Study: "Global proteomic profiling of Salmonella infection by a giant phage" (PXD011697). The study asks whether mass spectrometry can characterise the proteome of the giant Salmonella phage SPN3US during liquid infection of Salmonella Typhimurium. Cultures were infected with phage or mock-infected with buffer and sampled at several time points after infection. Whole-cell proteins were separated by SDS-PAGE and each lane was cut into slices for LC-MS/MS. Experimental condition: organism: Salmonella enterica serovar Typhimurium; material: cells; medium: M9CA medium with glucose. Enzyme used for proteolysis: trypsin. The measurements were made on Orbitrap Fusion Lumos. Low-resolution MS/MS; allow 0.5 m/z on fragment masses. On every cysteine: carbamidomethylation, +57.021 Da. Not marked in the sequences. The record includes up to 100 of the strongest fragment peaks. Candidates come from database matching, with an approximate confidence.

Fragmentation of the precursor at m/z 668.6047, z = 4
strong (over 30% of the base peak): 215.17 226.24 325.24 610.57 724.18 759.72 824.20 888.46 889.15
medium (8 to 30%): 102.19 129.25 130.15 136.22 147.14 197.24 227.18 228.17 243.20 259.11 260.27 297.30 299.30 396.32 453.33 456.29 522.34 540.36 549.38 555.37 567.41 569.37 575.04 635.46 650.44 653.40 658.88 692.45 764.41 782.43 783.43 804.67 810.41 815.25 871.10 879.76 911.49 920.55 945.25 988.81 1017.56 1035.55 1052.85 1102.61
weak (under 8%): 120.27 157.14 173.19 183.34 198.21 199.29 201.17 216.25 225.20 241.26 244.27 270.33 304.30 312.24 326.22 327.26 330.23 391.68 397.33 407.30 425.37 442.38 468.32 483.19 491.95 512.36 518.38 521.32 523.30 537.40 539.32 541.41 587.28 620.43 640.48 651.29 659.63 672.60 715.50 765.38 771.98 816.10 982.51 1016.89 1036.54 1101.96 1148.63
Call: EIPQVAGSLEEALNALDLDREFLK at M+1 (confidence 0.90) / [+42.0106]-SEPLKPRIDFAEPLKEEPTSAFK (confidence 0.05)
PTMs: none | Chemical formula: C118H192N30O40 | Calculated mass: 2669.3912 Da | Matched intensity: 50% | Bond coverage: 16 of 23 | Observed mass: 2670.390 Da (M+1 peak) | Order taken from the database: E1-I2, P3-Q4, A6-G7, L13-N14, L18-D19, R20-E21, F22-L23
Fragment annotation, assuming the first:
824.20: y14++
759.72: y13++
724.18: y12++
215.17: a2
888.46: y15++
610.57: y10++
243.20: b2
810.41: y22+++
782.43: b8
1052.85: y19++
102.19: a1
147.14: y1
945.25: y16++
575.04: y9++
1035.55: y8
567.41: b5
549.38: b5-H2O
764.41: b8-H2O
920.55: y7
692.45: y5
783.43: b8 13C
988.81: y17++
1148.63: y9
225.20: b2-H2O
120.27: Imm-F
312.24: a3
1036.54: y8 13C
407.30: y3
620.43: b6-H2O
468.32: b4